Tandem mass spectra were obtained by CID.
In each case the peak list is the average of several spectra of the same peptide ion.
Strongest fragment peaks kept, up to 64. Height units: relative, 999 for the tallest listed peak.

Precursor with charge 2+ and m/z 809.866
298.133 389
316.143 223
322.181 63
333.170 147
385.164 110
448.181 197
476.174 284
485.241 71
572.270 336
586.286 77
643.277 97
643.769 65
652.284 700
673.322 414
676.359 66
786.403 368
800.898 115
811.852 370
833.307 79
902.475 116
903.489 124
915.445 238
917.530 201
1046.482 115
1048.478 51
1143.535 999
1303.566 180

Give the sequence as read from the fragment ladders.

The precursor m/z of 809.866 at charge 2+ translates to a neutral mass of 1617.717 Da.

Starting from water plus a proton (19.018), the y series reads from the C-terminus:
y2 322.181: +303.163 = a gap that could be F + R
y3 485.241: +163.060 = Y
y4 586.286: +101.045 = T
y5 673.322: +87.036 = S
y6 786.403: +113.081 = L/I
y7 915.445: +129.042 = E
y8 1046.482: +131.037 = M
y9 1143.535: +97.053 = P
y 1303.566: +160.031 = a gap that could be C + G
Step from the last y ion to MH+: 315.16 = a gap (residues unknown)

The b ladder begins at 1.007 (a proton) and is read from the N-terminus:
b 316.143: +315.136 = a gap that could be E + W
b 476.174: +160.031 = a gap that could be C + G
b 833.307: +357.133 = a gap (residues unknown)

Partial sequence: [315.136 Da][160.031 Da]PMELSTY[303.163 Da]. Any L could be I.

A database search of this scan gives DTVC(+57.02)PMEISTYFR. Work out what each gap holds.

The gap of 315.136 is DTV, calculated 315.143.
The gap of 160.031 is C(+57.02), calculated 160.031.
The gap of 303.163 is FR, calculated 303.170.
Whole peptide: calculated 1617.717 Da, measured 1617.717.

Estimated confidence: confident
Annotated peaks:
y9 1143.54
y10 2+ 652.28
y5 673.32
b3-H2O 298.13
y6 786.40
y9 2+ 572.27
b4 476.17
y7 915.45
b3 316.14
a4 448.18
y10 1303.57
y8 1046.48
y10-H2O 2+ 643.28
b7 833.31
y4 586.29
y3 485.24
y10-NH3 2+ 643.77
y2 322.18